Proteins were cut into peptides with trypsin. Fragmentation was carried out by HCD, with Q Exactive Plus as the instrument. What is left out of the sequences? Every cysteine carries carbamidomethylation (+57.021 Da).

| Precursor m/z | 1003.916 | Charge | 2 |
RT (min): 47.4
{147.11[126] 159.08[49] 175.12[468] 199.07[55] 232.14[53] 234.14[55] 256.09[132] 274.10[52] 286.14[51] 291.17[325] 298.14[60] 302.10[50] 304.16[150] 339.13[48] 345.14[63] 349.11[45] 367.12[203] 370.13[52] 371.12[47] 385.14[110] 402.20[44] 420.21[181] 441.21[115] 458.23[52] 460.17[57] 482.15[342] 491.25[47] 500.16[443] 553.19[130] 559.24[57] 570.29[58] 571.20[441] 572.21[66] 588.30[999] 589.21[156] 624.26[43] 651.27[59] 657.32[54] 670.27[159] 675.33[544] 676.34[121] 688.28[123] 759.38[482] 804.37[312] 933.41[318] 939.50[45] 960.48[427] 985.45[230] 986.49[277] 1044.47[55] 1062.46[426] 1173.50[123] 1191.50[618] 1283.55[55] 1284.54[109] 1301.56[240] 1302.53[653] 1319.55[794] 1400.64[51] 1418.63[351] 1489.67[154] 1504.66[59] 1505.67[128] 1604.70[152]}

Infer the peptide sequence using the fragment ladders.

For the precursor at m/z 1003.916 in charge state 2+, the neutral mass is 2005.817 Da.

Here is the y series, read from the C-terminus and starting from water plus a proton (19.018):
y1 147.11: +128.09 = K
y2 234.14: +87.03 = S
y3 291.17: +57.03 = G
y4 420.21: +129.04 = E
y5 491.25: +71.04 = A
y6 588.30: +97.05 = P
y7 675.33: +87.03 = S
y8 804.37: +129.04 = E
y9 933.41: +129.04 = E
y10 1062.46: +129.05 = E
y11 1191.50: +129.04 = E
y12 1319.55: +128.05 = Q
y13 1418.63: +99.08 = V
y14 1489.67: +71.04 = A
y15 1604.70: +115.03 = D
Whole peptide (MH+) minus the last y ion: 402.12 = a gap, not read here

Starting from a proton (1.007), the b series reads from the N-terminus:
b(n) 302.10: +301.09 = a gap that could be D + W
b(n) 589.21: +287.11 = a gap that could be T + W
b(n) 688.28: +99.07 = V

Joining the ladders at b 302.10 and y 1604.70: 101.03 = T

Result: [301.09 Da]TDAVQEEEESPAEGSK, incomplete where a mass is shown.

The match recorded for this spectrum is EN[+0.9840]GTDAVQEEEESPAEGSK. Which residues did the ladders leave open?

- EN[+0.9840]G: calculated 301.091, observed 301.09
The peptide's calculated mass is 2005.824 Da.

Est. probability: 0.98
Explained peaks:
  147.11 y1+
  159.08 GT internal
  234.14 y2+
  274.10 a3+
  286.14 DAV internal
  291.17 y3+
  298.14 PAE internal
  302.10 b3+
  345.14 GTDA internal
  385.14 b4-H2O+
  402.20 y4-H2O+
  420.21 y4+
  491.25 y5+
  500.16 b5-H2O+
  570.29 y6-H2O+
  571.20 b6-H2O+
  588.30 y6+
  589.21 b6+
  651.27 y12-H2O++
  657.32 y7-H2O+
  670.27 b7-H2O+
  675.33 y7+
  688.28 b7+
  804.37 y8+
  933.41 y9+
  1062.46 y10+
  1173.50 y11-H2O+
  1191.50 y11+
  1301.56 y12-H2O+
  1302.53 y12-NH3+
  1319.55 y12+
  1418.63 y13+
  1489.67 y14+
  1604.70 y15+